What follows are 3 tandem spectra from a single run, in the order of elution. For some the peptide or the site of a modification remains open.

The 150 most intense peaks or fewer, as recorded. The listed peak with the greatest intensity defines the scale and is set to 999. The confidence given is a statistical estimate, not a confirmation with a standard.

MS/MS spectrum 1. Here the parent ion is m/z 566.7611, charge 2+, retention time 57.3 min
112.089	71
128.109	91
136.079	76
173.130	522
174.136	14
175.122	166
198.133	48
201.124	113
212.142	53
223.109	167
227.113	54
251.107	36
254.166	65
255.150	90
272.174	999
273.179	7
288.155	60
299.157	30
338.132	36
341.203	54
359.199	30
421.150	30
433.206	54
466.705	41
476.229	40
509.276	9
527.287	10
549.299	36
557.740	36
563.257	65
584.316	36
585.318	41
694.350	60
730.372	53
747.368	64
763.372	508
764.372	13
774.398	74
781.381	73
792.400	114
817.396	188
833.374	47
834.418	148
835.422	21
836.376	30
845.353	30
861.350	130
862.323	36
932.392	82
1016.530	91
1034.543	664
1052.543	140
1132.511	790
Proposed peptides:
1. SISYSRS[+79.9663]PR 95%
Theoretical neutral mass: 1131.5074 Da
Matched intensity: 60%
Peaks accounted for: {"175.122": "y1+", "272.174": "y2+", "845.353": "y6+", "932.392": "y7+", "466.705": "y7++", "201.124": "b2+", "288.155": "b3+", "694.350": "b6+", "861.350": "b7+", "255.150": "y2-NH3+", "584.316": "y5-H3PO4+", "834.418": "y7-H3PO4+", "433.206": "b4-H2O+", "763.372": "b7-H3PO4+", "173.130": "a2+", "1132.511": "precursor+", "338.132": "int SYS", "273.179": "y2+ M+1", "764.372": "b7-H3PO4+ M+1", "835.422": "y7-H3PO4+ M+1"}

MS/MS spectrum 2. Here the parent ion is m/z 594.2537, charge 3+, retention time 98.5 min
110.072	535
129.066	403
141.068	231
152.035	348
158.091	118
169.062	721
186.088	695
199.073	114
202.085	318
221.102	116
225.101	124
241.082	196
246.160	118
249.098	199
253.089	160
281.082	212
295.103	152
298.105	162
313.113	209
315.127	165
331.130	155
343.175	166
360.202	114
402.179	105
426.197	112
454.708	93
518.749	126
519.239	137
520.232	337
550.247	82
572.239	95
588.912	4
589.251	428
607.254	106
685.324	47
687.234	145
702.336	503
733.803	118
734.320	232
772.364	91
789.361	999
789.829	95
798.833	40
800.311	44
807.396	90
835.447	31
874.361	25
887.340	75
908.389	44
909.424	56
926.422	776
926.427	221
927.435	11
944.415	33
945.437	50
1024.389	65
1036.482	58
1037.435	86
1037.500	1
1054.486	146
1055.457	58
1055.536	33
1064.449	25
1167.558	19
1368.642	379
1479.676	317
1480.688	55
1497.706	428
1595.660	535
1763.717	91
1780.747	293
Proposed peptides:
1. GQESNLQHSLS[+79.9663]C[+57.0215]NAR 99%
Theoretical neutral mass: 1779.7360 Da
Matched intensity: 56%
Peaks accounted for: {"246.160": "y2+", "360.202": "y3+", "520.232": "y4+", "687.234": "y5+", "800.311": "y6+", "887.340": "y7+", "1024.389": "y8+", "733.803": "y12++", "1595.660": "y13+", "186.088": "b2+", "315.127": "b3+", "343.175": "y3-NH3+", "589.251": "y5-H3PO4+", "702.336": "y6-H3PO4+", "789.361": "y7-H3PO4+", "926.427": "y8-H3PO4+", "1054.486": "y9-H3PO4+", "1167.558": "y10-H3PO4+", "1368.642": "y12-H3PO4+", "1497.706": "y13-H3PO4+", "789.829": "y13-NH3++", "169.062": "b2-NH3+", "298.105": "b3-NH3+", "158.091": "a2+", "1780.747": "precursor+", "110.072": "imm. H", "927.435": "y8-H3PO4+ M+1"}

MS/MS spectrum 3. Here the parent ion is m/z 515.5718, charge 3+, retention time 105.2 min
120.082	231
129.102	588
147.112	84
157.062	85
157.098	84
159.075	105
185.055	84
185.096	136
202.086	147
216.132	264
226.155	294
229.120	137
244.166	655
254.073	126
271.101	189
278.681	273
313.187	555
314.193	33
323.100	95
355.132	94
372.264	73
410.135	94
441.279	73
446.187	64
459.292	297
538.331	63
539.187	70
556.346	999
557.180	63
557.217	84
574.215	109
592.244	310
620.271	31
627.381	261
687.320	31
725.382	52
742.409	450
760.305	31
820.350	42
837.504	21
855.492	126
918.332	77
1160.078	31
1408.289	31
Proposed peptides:
1. SNS[+79.9663]SSFLDAPSKPK 55%
2. SNSSS[+79.9663]FLDAPSKPK 20%
3. SNSS[+79.9663]SFLDAPSKPK 20%
Peaks accounted for under the best match: {"147.112": "y1+", "244.166": "y2+", "372.264": "y3+", "459.292": "y4+", "556.346": "y5+", "278.681": "y5++", "627.381": "y6+", "742.409": "y7+", "855.492": "y8+", "202.086": "b2+", "918.332": "b8+", "129.102": "y1-H2O+", "226.155": "y2-H2O+", "441.279": "y4-H2O+", "538.331": "y5-H2O+", "725.382": "y7-NH3+", "185.055": "b2-NH3+", "271.101": "b3-H3PO4+", "592.244": "b6-H3PO4+", "820.350": "b8-H3PO4+", "216.132": "int SK", "229.120": "int LD", "313.187": "int PSK", "120.082": "imm. F", "314.193": "int PSK M+1"}

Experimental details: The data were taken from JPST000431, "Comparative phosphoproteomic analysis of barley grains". The study asks how abscisic acid signalling through protein phosphorylation changes during after-ripening, when barley seed dormancy is lost. Phosphoproteomes of embryos from barley grains were compared. Sample conditions: organism: Hordeum vulgare; material: seed embryo; extract: phosphopeptide enrichment (HAMMOC). For digestion, trypsin was used. The instrument was TripleTOF 5600.